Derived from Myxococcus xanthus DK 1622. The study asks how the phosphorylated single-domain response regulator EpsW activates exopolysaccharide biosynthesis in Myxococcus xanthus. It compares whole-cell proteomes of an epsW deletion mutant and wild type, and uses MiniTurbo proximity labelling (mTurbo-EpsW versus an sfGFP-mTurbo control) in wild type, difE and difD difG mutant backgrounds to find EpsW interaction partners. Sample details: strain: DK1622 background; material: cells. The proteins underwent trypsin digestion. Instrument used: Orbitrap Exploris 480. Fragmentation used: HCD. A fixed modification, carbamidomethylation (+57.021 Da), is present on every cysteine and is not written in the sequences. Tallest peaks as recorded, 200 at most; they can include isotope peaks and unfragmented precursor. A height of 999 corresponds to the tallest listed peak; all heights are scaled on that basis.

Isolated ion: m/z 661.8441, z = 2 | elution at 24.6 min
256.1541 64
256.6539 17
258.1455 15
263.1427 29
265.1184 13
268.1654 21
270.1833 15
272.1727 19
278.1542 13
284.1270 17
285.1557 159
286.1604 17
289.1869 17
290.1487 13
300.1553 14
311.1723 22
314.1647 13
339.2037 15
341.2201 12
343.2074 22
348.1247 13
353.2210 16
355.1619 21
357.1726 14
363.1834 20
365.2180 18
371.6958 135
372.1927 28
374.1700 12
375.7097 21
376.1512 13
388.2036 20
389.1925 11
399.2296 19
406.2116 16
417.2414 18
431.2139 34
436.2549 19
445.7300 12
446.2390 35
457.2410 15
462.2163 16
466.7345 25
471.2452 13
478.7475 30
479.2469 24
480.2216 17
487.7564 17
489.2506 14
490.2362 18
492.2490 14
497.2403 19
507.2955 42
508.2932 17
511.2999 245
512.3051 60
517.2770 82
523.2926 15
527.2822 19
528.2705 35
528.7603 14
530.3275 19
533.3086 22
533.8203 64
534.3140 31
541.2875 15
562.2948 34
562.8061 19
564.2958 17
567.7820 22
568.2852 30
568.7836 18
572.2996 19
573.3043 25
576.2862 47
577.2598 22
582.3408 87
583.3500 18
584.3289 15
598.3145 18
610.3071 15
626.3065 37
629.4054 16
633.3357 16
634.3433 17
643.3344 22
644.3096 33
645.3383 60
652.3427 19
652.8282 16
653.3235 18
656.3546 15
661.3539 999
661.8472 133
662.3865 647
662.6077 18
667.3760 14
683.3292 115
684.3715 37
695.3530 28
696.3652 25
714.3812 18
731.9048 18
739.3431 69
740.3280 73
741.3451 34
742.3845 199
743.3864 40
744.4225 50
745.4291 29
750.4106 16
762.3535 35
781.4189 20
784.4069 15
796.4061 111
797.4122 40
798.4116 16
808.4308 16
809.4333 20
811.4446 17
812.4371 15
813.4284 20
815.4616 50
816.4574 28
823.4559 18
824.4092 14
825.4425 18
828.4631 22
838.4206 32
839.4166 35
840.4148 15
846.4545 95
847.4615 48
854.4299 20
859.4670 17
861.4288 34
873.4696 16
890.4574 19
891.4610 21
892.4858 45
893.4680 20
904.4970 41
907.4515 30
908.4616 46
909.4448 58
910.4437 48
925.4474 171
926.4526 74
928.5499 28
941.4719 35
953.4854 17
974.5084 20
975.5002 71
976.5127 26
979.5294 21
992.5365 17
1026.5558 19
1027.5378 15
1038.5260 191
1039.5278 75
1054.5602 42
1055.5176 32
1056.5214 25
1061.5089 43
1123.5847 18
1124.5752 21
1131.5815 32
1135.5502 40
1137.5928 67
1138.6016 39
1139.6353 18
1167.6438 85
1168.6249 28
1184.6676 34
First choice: GQVIELGGYQMK
Probability correct: 99%
Modified residues: none
Formula: C58H95N15O18S
Calculated monoisotopic mass: 1321.6700 Da
Precursor mass error: +2.7 ppm
Matched intensity: 19%
Bonds covered: 9 of 11
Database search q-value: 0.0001
From protein: Cytochrome c-type biogenesis protein CcmF (ccmF, Q1D7C1)
Protein positions: 531-542
Species: Myxococcus xanthus
Fragment ions: 1038.53 = y9+; 925.45 = y8+; 285.16 = b3+; 661.85 = precursor++; 683.33 = y6+; 796.41 = y7+; 1039.53 = y9+ isotope; 926.45 = y8+ isotope; 1137.59 = y10+; 797.41 = y7+ isotope; 1138.60 = y10+ isotope; 626.31 = y5+; 907.45 = y8-H2O+; 388.20 = y3-H2O+; 527.28 = b5+; 653.32 = precursor-NH3++; 286.16 = b3+ isotope; 652.83 = precursor-H2O++; 633.34 = y11++; 798.41 = y7+ 2nd isotope; 406.21 = y3+; 1027.54 = b10-H2O+; 300.16 = internal ELG; 278.15 = y2+; 341.22 = internal QVI; 389.19 = y3-NH3+